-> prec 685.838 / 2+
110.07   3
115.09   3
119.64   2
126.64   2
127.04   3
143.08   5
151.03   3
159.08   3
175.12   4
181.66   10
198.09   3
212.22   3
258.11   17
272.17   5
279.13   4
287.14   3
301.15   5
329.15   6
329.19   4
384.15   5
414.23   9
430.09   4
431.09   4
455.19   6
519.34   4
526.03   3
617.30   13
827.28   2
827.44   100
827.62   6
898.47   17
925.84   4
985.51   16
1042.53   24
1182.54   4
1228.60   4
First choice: AADAGSAPLGGSSGPR
Confidence in the match: confident
Mods: none | Elemental formula: C55H91N19O22 | Theoretical neutral mass: 1369.6586 Da | Explained intensity: 78% | Order not shown by the fragments: P8-L9, G10-S13
Peak annotations: a2 (115.09), b2 (143.08), int. SA (159.08), y1 (175.12), b3 (258.11), y2 (272.17), int. AGSA (287.14), a4 (301.15), b4 (329.15), y3 (329.19), y9 2+ (414.23), b6-H2O (455.19), y7 (617.30), y9 (827.44), y10 (898.47), y11 (985.51), y12 (1042.53), y14 (1228.60)

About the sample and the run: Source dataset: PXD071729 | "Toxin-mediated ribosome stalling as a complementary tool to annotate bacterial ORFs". The analysed material came from Mycobacterium tuberculosis H37Rv. Protein digestion was performed with trypsin. Instrument of acquisition: Orbitrap Eclipse.